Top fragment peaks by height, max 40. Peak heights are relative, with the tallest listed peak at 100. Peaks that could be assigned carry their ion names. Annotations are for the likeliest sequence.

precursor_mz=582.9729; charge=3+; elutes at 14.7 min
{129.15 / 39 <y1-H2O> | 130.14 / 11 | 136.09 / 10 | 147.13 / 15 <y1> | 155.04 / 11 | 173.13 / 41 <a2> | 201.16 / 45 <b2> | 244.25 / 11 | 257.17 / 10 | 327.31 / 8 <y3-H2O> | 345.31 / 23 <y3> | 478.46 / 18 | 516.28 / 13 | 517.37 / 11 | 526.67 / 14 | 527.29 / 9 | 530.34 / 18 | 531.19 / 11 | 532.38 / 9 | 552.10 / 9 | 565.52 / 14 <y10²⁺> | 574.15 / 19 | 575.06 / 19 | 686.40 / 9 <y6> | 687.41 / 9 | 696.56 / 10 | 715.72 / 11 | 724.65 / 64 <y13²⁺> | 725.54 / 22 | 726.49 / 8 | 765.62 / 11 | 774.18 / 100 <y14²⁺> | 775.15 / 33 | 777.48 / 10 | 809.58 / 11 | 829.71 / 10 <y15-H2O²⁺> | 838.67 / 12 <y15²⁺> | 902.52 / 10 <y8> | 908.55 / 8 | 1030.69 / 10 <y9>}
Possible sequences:
#1 AEVGC(+57.02)TVKDTVNKPTK 0.99
Matched intensity: 54%
Bond coverage: 9 of 15

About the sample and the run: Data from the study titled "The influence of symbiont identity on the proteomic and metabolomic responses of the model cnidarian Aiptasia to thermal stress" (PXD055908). Sample species: Exaiptasia diaphana. Conditions of this sample: material: host tissue fraction (symbionts removed). The digesting enzyme was trypsin. Fragmentation by HCD; spectra measured on Orbitrap Fusion Lumos. Low-resolution MS/MS; allow 0.5 m/z on fragment masses.